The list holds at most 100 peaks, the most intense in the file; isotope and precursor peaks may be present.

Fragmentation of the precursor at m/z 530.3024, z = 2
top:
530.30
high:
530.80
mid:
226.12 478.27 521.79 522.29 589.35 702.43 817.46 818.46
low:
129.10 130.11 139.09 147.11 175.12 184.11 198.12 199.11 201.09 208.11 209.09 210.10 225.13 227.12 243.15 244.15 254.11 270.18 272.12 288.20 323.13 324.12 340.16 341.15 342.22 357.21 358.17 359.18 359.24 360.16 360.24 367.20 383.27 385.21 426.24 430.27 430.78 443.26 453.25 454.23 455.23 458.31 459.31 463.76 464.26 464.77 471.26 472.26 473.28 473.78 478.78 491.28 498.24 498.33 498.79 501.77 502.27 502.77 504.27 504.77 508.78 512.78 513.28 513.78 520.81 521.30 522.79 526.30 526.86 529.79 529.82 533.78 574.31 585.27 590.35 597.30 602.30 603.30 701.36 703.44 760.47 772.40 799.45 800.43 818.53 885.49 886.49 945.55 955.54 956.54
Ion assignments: 175.12 -> y1 +R; 288.20 -> y2 +L; 359.24 -> y3 +A; 458.31 -> y4 +V; 589.35 -> y5 +M; 702.43 -> y6 +I; 817.46 -> y7 +D; 945.55 -> y8 +K; 473.28 -> y8^2; 243.15 -> b2 +NK; 358.17 -> b3 +D; 471.26 -> b4 +I; 602.30 -> b5 +M; 701.36 -> b6 +V; 772.40 -> b7 +A; 885.49 -> b8 +L; 342.22 -> y3-NH3; 799.45 -> y7-H2O; 800.43 -> y7-NH3; 225.13 -> b2-H2O; 226.12 -> b2-NH3; 340.16 -> b3-H2O; 341.15 -> b3-NH3; 453.25 -> b4-H2O; 454.23 -> b4-NH3; 585.27 -> b5-NH3; 443.26 -> a4; 574.31 -> a5; 521.30 -> parent-H2O^2; 521.79 -> parent-NH3^2; 530.30 -> parent^2; 357.21 -> int KDI; 360.16 -> int DIM; 227.12 -> b2-NH3 13C; 244.15 -> b2 13C; 359.18 -> b3 13C; 360.24 -> y3 13C; 455.23 -> b4-NH3 13C; 459.31 -> y4 13C; 472.26 -> b4 13C; 473.78 -> y8^2 13C; 522.29 -> parent-NH3^2 13C; 522.79 -> parent-NH3^2 13C2; 530.80 -> parent^2 13C; 590.35 -> y5 13C; 603.30 -> b5 13C; 703.44 -> y6 13C; 818.46 -> y7 13C; 886.49 -> b8 13C
Call: NKDIMVALR
Confidence: 99%
PTMs: none; Elemental formula: C45H82N14O13S; Share of listed intensity explained: 88%; Backbone bonds with an ion: 8 of 8; Measured neutral mass: 1058.590 Da; Residues whose order the peaks leave open: none

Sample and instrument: Conditions of this sample: run type: standard. Fragmentation was done with HCD. Source: synthetic peptides.